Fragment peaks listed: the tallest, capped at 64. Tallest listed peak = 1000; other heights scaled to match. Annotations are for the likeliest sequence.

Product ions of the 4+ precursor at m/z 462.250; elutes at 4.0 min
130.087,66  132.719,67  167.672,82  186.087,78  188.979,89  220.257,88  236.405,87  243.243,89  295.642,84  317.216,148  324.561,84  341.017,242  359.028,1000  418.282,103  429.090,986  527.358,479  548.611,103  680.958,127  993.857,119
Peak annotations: 317.22 = y3+ +GIK | 527.36 = y5+ +PI | 186.09 = b2+ +NA | 130.09 = y1-NH3+
Likeliest peptide: NASIGEMFQELVPIGIK, toss-up, 60%
Neutral mass: 1844.971 Da

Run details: Peptides were produced with trypsin as the protease.